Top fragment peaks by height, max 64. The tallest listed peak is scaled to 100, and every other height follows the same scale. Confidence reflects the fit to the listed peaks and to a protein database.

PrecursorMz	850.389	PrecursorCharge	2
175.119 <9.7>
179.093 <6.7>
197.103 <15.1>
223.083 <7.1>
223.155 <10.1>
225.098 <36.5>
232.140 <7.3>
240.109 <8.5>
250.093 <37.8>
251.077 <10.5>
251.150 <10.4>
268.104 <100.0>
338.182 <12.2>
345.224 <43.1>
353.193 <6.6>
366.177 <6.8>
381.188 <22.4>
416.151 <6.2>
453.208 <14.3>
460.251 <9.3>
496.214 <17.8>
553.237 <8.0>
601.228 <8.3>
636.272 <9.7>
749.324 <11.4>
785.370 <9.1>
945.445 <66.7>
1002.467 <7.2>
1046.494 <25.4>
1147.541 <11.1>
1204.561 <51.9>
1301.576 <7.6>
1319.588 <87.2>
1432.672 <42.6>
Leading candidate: (carb)-SHLDGTTPVC(cam)EDIGR (0.99)
Mods: carbamylation on the N-terminus and carbamidomethylation on C10
Formula: C68H110N22O27S
Monoisotopic mass: 1698.7631 Da
Share of listed intensity explained: 84%
Observed mass: 1698.763 Da
Order not fixed by the main ion series: P8-V9, C10-E11
Fragment ions:
175.119 <9.7> y1
179.093 <6.7> ?
197.103 <15.1> ?
223.083 <7.1> ?
223.155 <10.1> HL-CO internal
225.098 <36.5> ?
232.140 <7.3> y2
240.109 <8.5> a2
250.093 <37.8> b2-H2O
251.077 <10.5> ?
251.150 <10.4> HL internal
268.104 <100.0> b2
338.182 <12.2> ?
345.224 <43.1> y3
353.193 <6.6> a3
366.177 <6.8> HLD internal
381.188 <22.4> b3
416.151 <6.2> ?
453.208 <14.3> ?
460.251 <9.3> y4
496.214 <17.8> b4
553.237 <8.0> b5
601.228 <8.3> PVC(cam)ED internal
636.272 <9.7> b6-H2O
749.324 <11.4> y6
785.370 <9.1> y14²⁺
945.445 <66.7> y8
1002.467 <7.2> ?
1046.494 <25.4> y9
1147.541 <11.1> y10
1204.561 <51.9> y11
1301.576 <7.6> y12-H2O
1319.588 <87.2> y12
1432.672 <42.6> y13

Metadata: The sample derives from Homo sapiens. Sample details: clinical group: histologically normal; time: adult; material: monocytes; extract: basic reversed-phase peptide fractionation; method: basic reversed-phase fractionation, LTQ Orbitrap Elite; fraction: 15. Method used for fragmentation: HCD.